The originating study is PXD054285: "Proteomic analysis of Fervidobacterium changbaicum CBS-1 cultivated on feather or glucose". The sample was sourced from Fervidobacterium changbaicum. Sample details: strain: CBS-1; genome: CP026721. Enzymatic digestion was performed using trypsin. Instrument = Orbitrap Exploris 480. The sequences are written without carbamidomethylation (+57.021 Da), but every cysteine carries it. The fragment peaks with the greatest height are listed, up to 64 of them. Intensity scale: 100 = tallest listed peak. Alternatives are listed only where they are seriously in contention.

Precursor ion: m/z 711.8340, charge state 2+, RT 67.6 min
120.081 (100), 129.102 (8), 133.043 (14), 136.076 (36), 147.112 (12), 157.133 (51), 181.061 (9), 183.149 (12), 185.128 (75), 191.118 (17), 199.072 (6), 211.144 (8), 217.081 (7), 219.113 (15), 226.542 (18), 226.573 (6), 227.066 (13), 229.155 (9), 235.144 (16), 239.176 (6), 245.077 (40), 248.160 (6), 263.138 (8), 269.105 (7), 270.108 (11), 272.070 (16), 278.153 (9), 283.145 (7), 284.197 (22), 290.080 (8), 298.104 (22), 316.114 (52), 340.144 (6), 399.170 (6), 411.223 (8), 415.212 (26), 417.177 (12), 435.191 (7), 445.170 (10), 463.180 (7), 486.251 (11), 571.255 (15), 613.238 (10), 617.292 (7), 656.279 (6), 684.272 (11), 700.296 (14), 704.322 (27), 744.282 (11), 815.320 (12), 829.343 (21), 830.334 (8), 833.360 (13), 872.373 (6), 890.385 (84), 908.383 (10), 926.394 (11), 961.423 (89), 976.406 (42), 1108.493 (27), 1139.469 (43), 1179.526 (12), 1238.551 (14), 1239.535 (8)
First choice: ALVYFEECYTK [confident, 99%]
Modified residues: only the fixed ones; Theoretical neutral mass: 1421.6537 Da; Error: -0.2 ppm; Share of listed intensity explained: 38%; Cleavages seen: 9 of 10; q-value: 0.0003; Taxon: Fervidobacterium changbaicum; Neutral mass: 1421.653 Da; Stretches of unproven order: A1-L2
Fragment matches:
y1 147.11
y2 248.16
y3 411.22
y4 571.26
y5 700.30
y6 829.34
y7 976.41
y8 1139.47
b2 185.13
b3 284.20
y1-H2O 129.10
a2 157.13
imm(F) 120.08
imm(C(cam)) 133.04
imm(Y) 136.08